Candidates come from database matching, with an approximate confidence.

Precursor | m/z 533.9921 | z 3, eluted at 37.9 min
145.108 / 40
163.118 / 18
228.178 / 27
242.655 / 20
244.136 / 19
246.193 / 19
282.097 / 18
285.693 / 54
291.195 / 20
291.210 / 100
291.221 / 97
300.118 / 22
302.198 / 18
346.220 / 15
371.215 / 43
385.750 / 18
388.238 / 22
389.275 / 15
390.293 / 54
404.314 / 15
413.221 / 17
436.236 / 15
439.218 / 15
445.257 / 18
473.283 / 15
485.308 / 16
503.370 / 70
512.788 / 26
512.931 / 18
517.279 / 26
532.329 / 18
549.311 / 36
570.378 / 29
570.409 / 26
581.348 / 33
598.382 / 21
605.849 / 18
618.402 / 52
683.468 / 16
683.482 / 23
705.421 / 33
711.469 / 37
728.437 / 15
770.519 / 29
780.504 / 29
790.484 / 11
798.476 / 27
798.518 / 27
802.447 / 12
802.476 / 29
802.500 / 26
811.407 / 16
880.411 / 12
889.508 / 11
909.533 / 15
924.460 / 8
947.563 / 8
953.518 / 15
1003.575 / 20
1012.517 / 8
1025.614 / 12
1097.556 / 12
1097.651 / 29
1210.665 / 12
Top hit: [+144.1021]-SRPIISPSDLVK[+144.1021] [confident]
Modifications: an iTRAQ 4-plex tag on the N-terminus and an iTRAQ 4-plex tag on K12
Bonds covered: 9 of 11
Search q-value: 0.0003
Order not fixed by the main ion series: S1-R2, P3-I4
Marked peaks: tag ion 145.108 | y1 291.210 | int(PSD) 300.118 | b2-NH3 371.215 | b2 388.238 | y7^2+ 445.257 | y3 503.370 | b9^2+ 549.311 | b4-NH3 581.348 | b4 598.382 | b10^2+ 605.849 | y4 618.402 | a5 683.468 | y5 705.421 | b5 711.469 | y6 802.476 | y7 889.508 | y9-H2O 1097.651

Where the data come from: Sample source (organism): Arabidopsis thaliana. Experimental condition: material: root; fraction: SCX fraction 48. The protein sample was treated with trypsin for digestion. Data were collected on TripleTOF 5600.